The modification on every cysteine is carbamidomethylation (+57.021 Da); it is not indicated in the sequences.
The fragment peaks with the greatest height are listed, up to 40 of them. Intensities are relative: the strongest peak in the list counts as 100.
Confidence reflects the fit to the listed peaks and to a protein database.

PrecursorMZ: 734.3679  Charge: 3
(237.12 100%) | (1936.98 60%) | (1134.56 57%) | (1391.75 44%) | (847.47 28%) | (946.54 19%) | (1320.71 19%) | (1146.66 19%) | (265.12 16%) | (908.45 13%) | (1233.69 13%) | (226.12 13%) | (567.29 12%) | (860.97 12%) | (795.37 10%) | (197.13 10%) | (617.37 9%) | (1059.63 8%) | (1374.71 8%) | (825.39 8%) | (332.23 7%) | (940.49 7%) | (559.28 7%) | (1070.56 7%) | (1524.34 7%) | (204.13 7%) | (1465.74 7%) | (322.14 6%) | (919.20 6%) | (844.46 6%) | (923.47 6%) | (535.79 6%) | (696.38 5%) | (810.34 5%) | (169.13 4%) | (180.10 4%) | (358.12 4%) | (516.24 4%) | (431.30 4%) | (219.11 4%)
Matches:
1. TYGCGSAIASSSLVTEWVKGK [confident]
Chemical formula: C96H153N25O32S | Theoretical neutral mass: 2200.0834 Da | Error: -0.7 ppm | Share of listed intensity explained: 66% | Cleavages seen: 13 of 20 | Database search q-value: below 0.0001 | Observed mass: 2200.082 Da | Order not fixed by the main ion series: T1-Y2, C4-I8, T15-E16, G20-K21
Peaks accounted for: y2 (204.13) | a2 (237.12) | b2 (265.12) | b3 (322.14) | y3 (332.23) | y4 (431.30) | internal VTEW (516.24) | y5 (617.37) | y13(2+) (696.38) | b8 (810.34) | y7 (847.47) | y18(2+) (940.49) | y8 (946.54) | y9 (1059.63) | y10 (1146.66) | y11 (1233.69) | y12 (1320.71) | y13-17 (1374.71) | y13 (1391.75) | y19 (1936.98)

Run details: The material is from Salmonella enterica subsp. enterica serovar Typhimurium str. 14028S. The study examines how Salmonella Typhimurium adapts its proteome to growth outside the host, combining nutrient-rich (LB) or minimal (PCN) medium with growth temperatures from 8 °C to 37 °C. Whole-cell lysates of wild-type cultures at late-log phase were analysed by label-free quantification, with three biological replicates per condition. Each lower temperature was compared with 37 °C in the same medium. The sample: strain: 14028s (NCTC 12023); genotype: wild type; material: whole cell lysate; treatment: growth temperature 20 °C; medium: LB medium. Proteins were proteolysed with trypsin. MS/MS acquired on Q Exactive.